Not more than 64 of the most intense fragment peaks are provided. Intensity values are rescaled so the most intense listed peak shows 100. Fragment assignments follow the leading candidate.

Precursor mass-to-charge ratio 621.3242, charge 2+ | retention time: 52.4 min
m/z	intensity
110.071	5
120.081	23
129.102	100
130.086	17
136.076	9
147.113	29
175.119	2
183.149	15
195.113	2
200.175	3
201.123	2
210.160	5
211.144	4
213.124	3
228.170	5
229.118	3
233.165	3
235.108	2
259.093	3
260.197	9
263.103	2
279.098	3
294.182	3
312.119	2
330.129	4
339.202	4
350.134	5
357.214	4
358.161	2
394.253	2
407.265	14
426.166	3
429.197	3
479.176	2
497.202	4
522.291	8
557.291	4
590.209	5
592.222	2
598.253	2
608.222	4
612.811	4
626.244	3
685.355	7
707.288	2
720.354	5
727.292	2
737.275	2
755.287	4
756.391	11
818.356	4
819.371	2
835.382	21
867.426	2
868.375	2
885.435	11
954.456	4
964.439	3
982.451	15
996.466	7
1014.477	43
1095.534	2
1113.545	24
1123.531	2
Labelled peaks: 147.113 [y1] | 260.197 [y2] | 407.265 [y3] | 522.291 [y4] | 685.355 [y5] | 756.391 [y6] | 885.435 [y7] | 1014.477 [y8] | 1113.545 [y9] | 228.170 [b2] | 357.214 [b3] | 557.291 [b5] | 720.354 [b6] | 835.382 [b7] | 982.451 [b8] | 1095.534 [b9] | 129.102 [y1-H2O] | 130.086 [y1-NH3] | 867.426 [y7-H2O] | 996.466 [y8-H2O] | 210.160 [b2-H2O] | 211.144 [b2-NH3] | 339.202 [b3-H2O] | 818.356 [b7-NH3] | 964.439 [b8-H2O] | 200.175 [a2] | 954.456 [a8] | 612.811 [precursor-NH3^2+] | 201.123 [internal-VE-CO] | 229.118 [internal-VE] | 235.108 [internal-AY] | 259.093 [internal-EE] | 263.103 [internal-DF] | 279.098 [internal-YD] | 312.119 [internal-EEA-H2O] | 330.129 [internal-EEA] | 350.134 [internal-AYD] | 358.161 [internal-VEE] | 426.166 [internal-YDF] | 429.197 [internal-VEEA] | 479.176 [internal-EAYD] | 497.202 [internal-AYDF] | 120.081 [immonium F] | 136.076 [immonium Y]
Peptide candidates:
1. KVEEAYDFIK [very high, 99%]
Mods: none; Mass error: -0.1 ppm; Bond coverage: 9 of 9

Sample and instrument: Cleaved with trypsin. Tandem mass spectra were obtained on Orbitrap Exploris 480 by means of HCD fragmentation.